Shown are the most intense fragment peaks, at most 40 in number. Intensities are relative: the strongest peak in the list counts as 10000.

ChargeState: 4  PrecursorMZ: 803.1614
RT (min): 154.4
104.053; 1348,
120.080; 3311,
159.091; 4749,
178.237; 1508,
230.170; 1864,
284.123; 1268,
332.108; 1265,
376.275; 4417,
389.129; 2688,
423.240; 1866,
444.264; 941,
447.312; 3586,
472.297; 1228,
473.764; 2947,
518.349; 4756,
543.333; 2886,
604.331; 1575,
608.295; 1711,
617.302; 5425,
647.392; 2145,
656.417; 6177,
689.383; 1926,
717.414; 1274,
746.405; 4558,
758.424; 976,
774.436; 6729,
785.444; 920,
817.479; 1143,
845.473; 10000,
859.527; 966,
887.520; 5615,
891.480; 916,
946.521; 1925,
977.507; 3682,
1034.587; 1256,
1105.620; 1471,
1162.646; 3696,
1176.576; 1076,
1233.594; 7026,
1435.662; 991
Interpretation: (tmt)-GMVSLGIFAGWAEPADTNSVSDQEAAK(tmt)
Estimated probability: 90%
Other candidates: none
Mods: a TMT 6/10/11-plex tag on the N-terminus and a TMT 6/10/11-plex tag on K27 | Elemental formula: C135[13C]8H223N33[15N]2O46S | Calculated monoisotopic mass: 3208.6116 Da | Precursor error: +1.5 ppm | Taxon: Felis catus
Annotation:
104.053,immonium M
120.080,immonium F
159.091,immonium W
230.170,tag ion
284.123,internal PAD
376.275,y1
447.312,y2
518.349,y3
604.331,b4
647.392,y4
717.414,b5
758.424,y5-NH3
774.436,b6
859.527,a7
887.520,b7
977.507,y7
1034.587,b8
1105.620,b9
1162.646,b10

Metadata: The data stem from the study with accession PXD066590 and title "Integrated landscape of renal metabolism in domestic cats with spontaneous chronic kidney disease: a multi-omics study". Species sampled: Felis catus. Protease for the digest: trypsin. Run on Orbitrap Fusion Lumos.